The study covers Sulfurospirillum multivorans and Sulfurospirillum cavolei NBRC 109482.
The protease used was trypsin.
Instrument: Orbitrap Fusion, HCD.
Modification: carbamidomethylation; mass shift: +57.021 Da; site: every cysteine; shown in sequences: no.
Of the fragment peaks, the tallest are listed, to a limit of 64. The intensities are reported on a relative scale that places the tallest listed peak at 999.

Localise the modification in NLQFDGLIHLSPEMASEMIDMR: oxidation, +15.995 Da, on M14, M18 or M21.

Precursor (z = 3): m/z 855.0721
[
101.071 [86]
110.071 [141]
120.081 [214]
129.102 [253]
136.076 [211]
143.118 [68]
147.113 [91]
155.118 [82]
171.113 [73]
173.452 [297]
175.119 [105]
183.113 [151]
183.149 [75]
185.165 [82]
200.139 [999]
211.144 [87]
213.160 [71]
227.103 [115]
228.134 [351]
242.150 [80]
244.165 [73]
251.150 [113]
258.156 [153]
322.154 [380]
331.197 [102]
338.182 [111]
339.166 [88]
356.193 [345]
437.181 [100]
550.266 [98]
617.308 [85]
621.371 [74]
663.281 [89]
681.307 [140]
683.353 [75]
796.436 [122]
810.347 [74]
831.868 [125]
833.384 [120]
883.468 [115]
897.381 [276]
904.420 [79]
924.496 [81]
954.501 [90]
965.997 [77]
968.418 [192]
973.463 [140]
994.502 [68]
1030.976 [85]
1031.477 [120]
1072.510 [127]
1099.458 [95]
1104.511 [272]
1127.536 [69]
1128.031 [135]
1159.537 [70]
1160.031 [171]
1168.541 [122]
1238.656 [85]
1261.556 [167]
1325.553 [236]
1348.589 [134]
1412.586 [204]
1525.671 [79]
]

The ions y_2+ at 322.154, y_3+ at 437.181 and y_4+ at 550.266 fit M21 and not M18. The ions y_2+ at 322.154, y_7+ at 897.381 and y_8+ at 968.418 fit M21 and not M14. The modification is assigned to M21: NLQFDGLIHLSPEMASEMIDM(ox)R.

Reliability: high, 99%
Identified fragments: 200.139 [a_2+], 322.154 [y_2+], 228.134 [b_2+], 356.193 [b_3+], 897.381 [y_7+], 1104.511 [y_19++], 1325.553 [y_11+], 120.081 [imm F], 1412.586 [y_12+], 968.418 [y_8+], 1160.031 [y_20-NH3++], 1261.556 [y_11-CH4SO+], 258.156 [y_2-CH4SO+], 110.071 [imm H], 681.307 [y_5+], 973.463 [y_17++], 1348.589 [y_12-CH4SO+], 1072.510 [y_19-CH4SO++], 831.868 [y_14++], 1168.541 [y_20++], 833.384 [y_7-CH4SO+], 1031.477 [y_18++ iso1], 227.103 [internal-PE], 883.468 [b_8-H2O+], 251.150 [internal-IH], 338.182 [b_3-H2O+], 175.119 [y_1+], 437.181 [y_3+], 550.266 [y_4+], 1099.458 [y_9+], 663.281 [y_11++], 339.166 [b_3-NH3+], 101.071 [imm Q], 617.308 [y_5-CH4SO+], 1030.976 [y_18++], 1238.656 [b_11+], 242.150 [internal-LQ], 1525.671 [y_13+], 904.420 [y_8-CH4SO+], 810.347 [y_6+], 171.113 [internal-GL], 1159.537 [y_20-H2O++], 143.118 [internal-GL-CO]